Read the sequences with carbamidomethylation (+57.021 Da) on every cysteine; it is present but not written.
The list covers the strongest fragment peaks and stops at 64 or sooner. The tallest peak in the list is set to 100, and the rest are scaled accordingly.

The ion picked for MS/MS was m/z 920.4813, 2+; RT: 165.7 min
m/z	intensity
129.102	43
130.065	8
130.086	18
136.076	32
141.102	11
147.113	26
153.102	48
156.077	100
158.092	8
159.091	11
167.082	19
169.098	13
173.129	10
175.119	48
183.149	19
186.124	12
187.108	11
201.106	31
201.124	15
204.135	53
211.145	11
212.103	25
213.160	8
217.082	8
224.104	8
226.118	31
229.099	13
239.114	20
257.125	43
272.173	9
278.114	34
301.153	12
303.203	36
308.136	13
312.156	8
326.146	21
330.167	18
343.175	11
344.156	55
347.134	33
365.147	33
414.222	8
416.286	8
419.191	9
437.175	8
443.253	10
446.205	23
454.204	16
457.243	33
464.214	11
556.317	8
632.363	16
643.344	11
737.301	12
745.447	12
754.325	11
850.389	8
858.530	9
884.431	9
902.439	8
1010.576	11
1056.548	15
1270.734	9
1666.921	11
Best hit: PMPNNQNWIISEIVGK (prob. 0.99)
Modifications: none
Mass error: +7.1 ppm
Explained intensity: 24%
Backbone bonds with an ion: 8 of 15
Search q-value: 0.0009
Protein's organism: Chlamydomonas reinhardtii
Stretches of unproven order: P1-M2, P3-W8, S11-E12
Fragment annotation: 129.102 y1-H2O; 130.086 y1-NH3; 147.113 y1; 159.091 W immonium; 186.124 y2-H2O; 187.108 y2-NH3; 201.106 a2; 204.135 y2; 229.099 b2; 303.203 y3; 416.286 y4; 632.363 y6; 745.447 y7; 858.530 y8

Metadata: Sample origin: Chlamydomonas reinhardtii. Recorded for this sample: strain: M32; genotype: wild type; material: isolated cilia. Cleavage enzyme: trypsin. Note that the data were acquired on Q Exactive HF with HCD fragmentation.